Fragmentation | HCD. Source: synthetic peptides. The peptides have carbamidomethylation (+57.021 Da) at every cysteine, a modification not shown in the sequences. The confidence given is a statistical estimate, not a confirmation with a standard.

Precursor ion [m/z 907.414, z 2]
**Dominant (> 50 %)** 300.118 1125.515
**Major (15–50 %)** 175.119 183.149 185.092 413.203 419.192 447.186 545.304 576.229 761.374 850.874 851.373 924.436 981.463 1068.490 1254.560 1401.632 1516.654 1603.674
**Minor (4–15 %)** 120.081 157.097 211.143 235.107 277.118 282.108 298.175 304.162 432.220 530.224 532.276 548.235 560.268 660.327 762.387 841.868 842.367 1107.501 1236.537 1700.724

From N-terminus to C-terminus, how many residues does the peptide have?
Its length is 16 residues.

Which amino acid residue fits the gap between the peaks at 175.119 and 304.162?
The peaks are 129.043 apart, matching glutamate (E) with residue mass 129.043.

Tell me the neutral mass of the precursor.
Take the m/z, subtract 1.00728, multiply what remains by 2, and you get 1812.813 Da.

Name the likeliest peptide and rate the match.
IPSDFEGSGYTDLQER (confident)

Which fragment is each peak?
120.081,immonium F
157.097,int(PS-28)
175.119,y1
183.149,a2
185.092,int(PS)
211.143,b2
277.118,int(FE)
282.108,int(PSD-18)
298.175,b3
300.118,int(PSD)
304.162,y2
413.203,b4
432.220,y3
447.186,int(PSDF)
532.276,a5
545.304,y4
560.268,b5
576.229,int(PSDFE)
660.327,y5
761.374,y6
841.868,y15-18^2
842.367,y15-17^2
850.874,y15^2
851.373,y15^2 13C
924.436,y7
981.463,y8
1068.490,y9
1107.501,y10-18
1125.515,y10
1236.537,y11-18
1254.560,y11
1401.632,y12
1516.654,y13
1603.674,y14
1700.724,y15

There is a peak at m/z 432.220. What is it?
Ion y3 is the peak at m/z 432.220: the last 3 residues (QER), charge 1+.

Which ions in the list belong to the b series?
b2, b3, b4 and b5.

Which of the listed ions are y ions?
y1, y2, y3, y4, y5, y6, y7, y8, y9, y10, y11, y12, y13, y14 and y15.